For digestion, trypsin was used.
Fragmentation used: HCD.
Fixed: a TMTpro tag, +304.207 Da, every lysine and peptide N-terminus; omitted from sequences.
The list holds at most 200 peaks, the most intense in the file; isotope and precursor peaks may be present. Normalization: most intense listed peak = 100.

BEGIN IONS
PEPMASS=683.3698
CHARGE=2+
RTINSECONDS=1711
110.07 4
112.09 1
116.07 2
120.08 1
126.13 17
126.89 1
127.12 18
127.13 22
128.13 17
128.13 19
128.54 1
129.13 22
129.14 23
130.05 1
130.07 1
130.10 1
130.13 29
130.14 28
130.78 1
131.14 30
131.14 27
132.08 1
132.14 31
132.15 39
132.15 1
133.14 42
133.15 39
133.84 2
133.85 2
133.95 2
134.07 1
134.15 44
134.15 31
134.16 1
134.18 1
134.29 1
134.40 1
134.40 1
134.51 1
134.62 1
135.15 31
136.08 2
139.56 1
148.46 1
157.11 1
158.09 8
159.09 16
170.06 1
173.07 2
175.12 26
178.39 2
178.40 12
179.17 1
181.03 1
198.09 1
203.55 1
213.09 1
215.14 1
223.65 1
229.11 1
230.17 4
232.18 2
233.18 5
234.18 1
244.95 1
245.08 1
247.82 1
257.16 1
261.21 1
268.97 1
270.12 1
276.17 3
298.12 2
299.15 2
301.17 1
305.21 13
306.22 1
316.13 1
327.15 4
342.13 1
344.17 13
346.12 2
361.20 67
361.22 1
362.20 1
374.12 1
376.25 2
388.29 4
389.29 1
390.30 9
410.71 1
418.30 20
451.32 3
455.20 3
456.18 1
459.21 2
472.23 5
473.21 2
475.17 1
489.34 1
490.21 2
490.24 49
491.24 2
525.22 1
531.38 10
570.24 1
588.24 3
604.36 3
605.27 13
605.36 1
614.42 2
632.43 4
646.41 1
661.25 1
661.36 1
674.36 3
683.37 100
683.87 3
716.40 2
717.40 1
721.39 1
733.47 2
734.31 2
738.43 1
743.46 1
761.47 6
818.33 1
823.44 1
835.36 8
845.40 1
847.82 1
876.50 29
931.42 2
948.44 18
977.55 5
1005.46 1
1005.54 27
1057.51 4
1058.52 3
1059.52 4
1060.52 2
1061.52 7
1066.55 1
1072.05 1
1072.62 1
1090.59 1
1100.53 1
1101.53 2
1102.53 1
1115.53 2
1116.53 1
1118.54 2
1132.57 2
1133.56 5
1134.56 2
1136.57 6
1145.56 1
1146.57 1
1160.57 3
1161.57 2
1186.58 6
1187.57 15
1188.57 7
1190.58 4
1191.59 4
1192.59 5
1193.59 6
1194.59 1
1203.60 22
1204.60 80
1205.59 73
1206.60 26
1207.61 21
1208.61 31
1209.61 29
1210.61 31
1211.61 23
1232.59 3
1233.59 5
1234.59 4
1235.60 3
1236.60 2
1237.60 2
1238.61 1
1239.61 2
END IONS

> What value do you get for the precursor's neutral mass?
1364.725 Da, obtained as 2 × (m/z − 1.00728).

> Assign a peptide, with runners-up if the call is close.
ILTEDEWR (0.99)

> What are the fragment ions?
imm R-NH3 112.09; tag reporter 126.13; tag reporter 127.12; tag reporter 127.13; tag reporter 128.13; tag reporter 128.13; tag reporter 129.13; tag reporter 129.14; tag reporter 130.13; tag reporter 130.14; tag reporter 131.14; tag reporter 131.14; tag reporter 132.14; tag reporter 132.15; tag reporter 132.15; tag reporter 133.14; tag reporter 133.15; tag reporter 134.15; tag reporter 134.15; tag reporter 134.16; tag reporter 135.15; y1-H2O 157.11; y1-NH3 158.09; imm W 159.09; y1 175.12; internal LT 215.14; internal ED 245.08; internal EW-H2O 298.12; cleaved tag 305.21; cleaved tag+i 306.22; internal EW 316.13; y2-NH3 344.17; internal TED 346.12; y2 361.20; y2+i 362.20; internal EDE 374.12; a1 390.30; b1 418.30; internal LTED 459.21; y3-H2O 472.23; y3-NH3 473.21; internal TEDE 475.17; y3 490.24; y3+i 491.24; b2 531.38; y4-NH3 588.24; y4 605.27; b3-H2O 614.42; b3 632.43; prec-H2O^2 674.36; prec^2 683.37; prec^2+i 683.87; a4 733.47; y5 734.31; b4-H2O 743.46; b4 761.47; y6-NH3 818.33; y6 835.36; b5 876.50; y7-NH3 931.42; y7 948.44; a6 977.55; b6 1005.54